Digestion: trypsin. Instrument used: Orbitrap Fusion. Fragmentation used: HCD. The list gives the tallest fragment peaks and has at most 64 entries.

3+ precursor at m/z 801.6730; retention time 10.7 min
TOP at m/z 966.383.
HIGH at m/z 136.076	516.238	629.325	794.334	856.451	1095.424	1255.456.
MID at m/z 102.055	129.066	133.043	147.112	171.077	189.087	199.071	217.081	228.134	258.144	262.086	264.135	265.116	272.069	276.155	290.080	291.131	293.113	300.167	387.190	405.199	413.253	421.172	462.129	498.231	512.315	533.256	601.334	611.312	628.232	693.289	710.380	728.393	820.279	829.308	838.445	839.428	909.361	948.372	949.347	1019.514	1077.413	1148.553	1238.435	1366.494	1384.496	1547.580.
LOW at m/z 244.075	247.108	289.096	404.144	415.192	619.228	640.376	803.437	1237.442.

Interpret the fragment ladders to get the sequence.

The uncharged mass of the precursor at m/z 801.6730 (3+) is 2401.997 Da.

The y series is read from the C-terminus and starts from water plus a proton (19.018):
y1 147.112: +128.094 = K
y2 276.155: +129.043 = E
y3 405.199: +129.044 = E
y4 533.256: +128.057 = Q
y5 693.289: +160.033 = C(+57.02)
y6 794.334: +101.045 = T
y7 909.361: +115.027 = D
y8 966.383: +57.022 = G
y9 1095.424: +129.041 = E
y10 1255.456: +160.032 = C(+57.02)
y11 1384.496: +129.040 = E
Remainder from the last y ion to MH+: 1018.51 = a gap of unknown composition

Series: b; read from: N-terminus; start: a proton (1.007):
b2 217.081: +216.074 = a gap consistent with D + T, or E + S
b4 516.238: +299.157 = a gap consistent with L/I + W
b5 629.325: +113.087 = L/I
b6 728.393: +99.068 = V
b7 856.451: +128.058 = Q
b8 1019.514: +163.063 = Y
b9 1148.553: +129.039 = E

The steps fix <gap 216.074><gap 299.157>LVQYEC[+57.0215]EGDTC[+57.0215]QEEK, where a mass stands for residues that they leave open. L stands for leucine or isoleucine, which have the same mass.

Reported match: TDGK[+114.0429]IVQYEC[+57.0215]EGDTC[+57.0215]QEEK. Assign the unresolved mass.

216.074 = TD (calculated 216.075)
299.157 = GK[+114.0429] (calculated 299.159)
The whole peptide comes to 2402.000 Da, against 2401.997 measured.

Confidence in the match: 0.99
Annotation: 966.383 -> y8+, 1255.456 -> y10+, 1095.424 -> y9+, 794.334 -> y6+, 136.076 -> Y immonium, 856.451 -> b7+, 516.238 -> b4+, 629.325 -> b5+, 728.393 -> b6+, 693.289 -> y5+, 909.361 -> y7+, 217.081 -> b2+, 133.043 -> C(cam) immonium, 1384.496 -> y11+, 533.256 -> y4+, 1077.413 -> y9-H2O+, 290.080 -> int(EC[+57.0215]), 1019.514 -> b8+, 228.134 -> int(VQ), 293.113 -> int(YE), 387.190 -> y3-H2O+, 189.087 -> a2+, 276.155 -> y2+, 1238.435 -> y10-NH3+, 1366.494 -> y11-H2O+, 265.116 -> int(YE-CO), 147.112 -> y1+, 611.312 -> b5-H2O+, 272.069 -> int(EC[+57.0215]-H2O), 262.086 -> int(TC[+57.0215]), 413.253 -> int(GK[+114.0429]I), 829.308 -> y13-H2O++, 512.315 -> int(GK[+114.0429]IV), 710.380 -> b6-H2O+, 258.144 -> y2-H2O+, 102.055 -> E immonium, 601.334 -> a5+, 949.347 -> y8-NH3+, 405.199 -> y3+, 199.071 -> b2-H2O+, 948.372 -> y8-H2O+, 1148.553 -> b9+, 839.428 -> b7-NH3+, 838.445 -> b7-H2O+, 628.232 -> y10++, 300.167 -> int(GK[+114.0429]), 421.172 -> int(QYE), 498.231 -> b4-H2O+, 462.129 -> int(C[+57.0215]EGD), 1237.442 -> y10-H2O+, 289.096 -> int(C[+57.0215]Q), 244.075 -> int(TC[+57.0215]-H2O), 415.192 -> int(DGK[+114.0429]), 619.228 -> y10-H2O++